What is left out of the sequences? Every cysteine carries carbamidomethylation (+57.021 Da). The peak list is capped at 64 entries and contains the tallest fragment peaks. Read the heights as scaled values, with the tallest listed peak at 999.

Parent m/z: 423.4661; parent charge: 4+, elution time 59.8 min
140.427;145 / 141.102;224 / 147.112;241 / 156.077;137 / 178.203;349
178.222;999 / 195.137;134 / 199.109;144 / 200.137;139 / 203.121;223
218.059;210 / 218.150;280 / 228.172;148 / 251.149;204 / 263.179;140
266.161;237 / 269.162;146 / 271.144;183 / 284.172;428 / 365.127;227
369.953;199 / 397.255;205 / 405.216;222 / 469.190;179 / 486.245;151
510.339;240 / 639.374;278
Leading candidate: CGFSK[GG]QMVEILHK - 99%
Mods: a diglycine remnant of ubiquitin on K5; Chemical formula: C73H119N21O21S2; Precursor error: +1.3 ppm; Explained intensity: 32%; Cleavages seen: 7 of 12; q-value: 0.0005; Species: Homo sapiens
Peak annotations:
147.112,y1
284.172,y2
397.255,y3
510.339,y4
639.374,y5
218.059,b2
365.127,b3
266.161,y2-H2O

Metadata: Source species: Homo sapiens. Experimental condition: strain: HEK293T; material: cells; genotype: mysterin RING finger and RZ finger mutant (H4014N/H4509A) overexpression; extract: K-ε-GG ubiquitin remnant peptide enrichment. Enzyme used for proteolysis: trypsin. Instrument: Orbitrap Fusion Lumos; fragmentation: HCD.